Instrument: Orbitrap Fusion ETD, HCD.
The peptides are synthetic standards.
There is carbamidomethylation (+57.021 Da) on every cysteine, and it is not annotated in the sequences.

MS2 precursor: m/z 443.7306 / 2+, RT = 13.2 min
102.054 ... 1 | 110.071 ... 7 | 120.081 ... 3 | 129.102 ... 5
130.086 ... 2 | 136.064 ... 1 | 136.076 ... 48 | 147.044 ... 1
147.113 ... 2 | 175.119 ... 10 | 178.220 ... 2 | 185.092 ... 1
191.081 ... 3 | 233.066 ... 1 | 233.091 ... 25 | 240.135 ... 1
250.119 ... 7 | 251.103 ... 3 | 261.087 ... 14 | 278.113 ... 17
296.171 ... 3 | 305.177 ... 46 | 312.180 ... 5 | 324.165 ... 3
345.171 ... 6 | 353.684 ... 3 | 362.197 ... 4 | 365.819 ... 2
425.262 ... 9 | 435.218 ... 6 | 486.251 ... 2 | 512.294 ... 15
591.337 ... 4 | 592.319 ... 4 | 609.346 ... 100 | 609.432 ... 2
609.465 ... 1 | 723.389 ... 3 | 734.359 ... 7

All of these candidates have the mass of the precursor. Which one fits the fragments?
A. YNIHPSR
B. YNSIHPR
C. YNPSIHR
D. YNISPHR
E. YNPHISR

It is C, YNPSIHR. b and y ion matches: 6 for A, 6 for B, 9 for C, 7 for D and 7 for E.

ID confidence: confident, 99%
Fragment annotation:
* 609.35 = y5
* 136.08 = imm Y
* 305.18 = y5²⁺
* 278.11 = b2
* 512.29 = y4
* 261.09 = b2-NH3
* 175.12 = y1
* 425.26 = y3
* 250.12 = a2
* 110.07 = imm H
* 435.22 = precursor-NH3²⁺
* 312.18 = y2
* 362.20 = y6²⁺
* 591.34 = y5-H2O
* 592.32 = y5-NH3
* 723.39 = y6
* 296.17 = y5-H2O²⁺
* 353.68 = y6-NH3²⁺
* 185.09 = int. PS